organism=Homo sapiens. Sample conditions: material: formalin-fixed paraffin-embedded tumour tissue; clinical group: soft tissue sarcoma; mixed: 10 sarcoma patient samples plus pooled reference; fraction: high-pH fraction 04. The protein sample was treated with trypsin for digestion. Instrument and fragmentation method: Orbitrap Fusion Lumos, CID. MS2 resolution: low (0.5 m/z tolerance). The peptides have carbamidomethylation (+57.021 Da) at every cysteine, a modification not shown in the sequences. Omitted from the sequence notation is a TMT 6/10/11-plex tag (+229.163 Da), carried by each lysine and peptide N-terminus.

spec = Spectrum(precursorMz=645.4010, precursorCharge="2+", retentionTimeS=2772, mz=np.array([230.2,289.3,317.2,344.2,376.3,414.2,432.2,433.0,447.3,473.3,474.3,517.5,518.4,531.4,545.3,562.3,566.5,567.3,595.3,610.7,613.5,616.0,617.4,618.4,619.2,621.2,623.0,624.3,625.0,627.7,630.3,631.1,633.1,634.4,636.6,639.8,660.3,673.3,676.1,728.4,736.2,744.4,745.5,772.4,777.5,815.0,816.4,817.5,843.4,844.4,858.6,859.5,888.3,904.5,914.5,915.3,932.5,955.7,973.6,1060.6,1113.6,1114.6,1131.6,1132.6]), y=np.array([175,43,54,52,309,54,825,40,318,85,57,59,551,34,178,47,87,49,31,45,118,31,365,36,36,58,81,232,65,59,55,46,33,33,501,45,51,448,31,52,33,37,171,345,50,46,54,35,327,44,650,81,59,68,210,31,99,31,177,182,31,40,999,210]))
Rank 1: SDLQVAAK, probability 0.99
Mods: only the fixed ones; Formula: C51[13C]8H102N12[15N]2O17; Precursor mass error: +9.1 ppm; Matched intensity: 62%; Cleavages seen: 7 of 7; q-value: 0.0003; Source protein: Formimidoyltransferase-cyclodeaminase (FTCD, O95954); Organism: Homo sapiens; Observed mass: 1288.787 Da; Order taken from the database: none
Peaks accounted for: 376.3 (y1) | 447.3 (y2) | 518.4 (y3) | 617.4 (y4) | 745.5 (y5) | 858.6 (y6) | 973.6 (y7) | 317.2 (b1) | 432.2 (b2) | 545.3 (b3) | 673.3 (b4) | 772.4 (b5) | 843.4 (b6) | 914.5 (b7) | 728.4 (y5-NH3) | 955.7 (y7-H2O) | 414.2 (b2-H2O) | 289.3 (a1) | 636.6 (precursor-H2O++) | 433.0 (b2 M+1) | 618.4 (y4 M+1) | 844.4 (b6 M+1) | 859.5 (y6 M+1) | 915.3 (b7 M+1)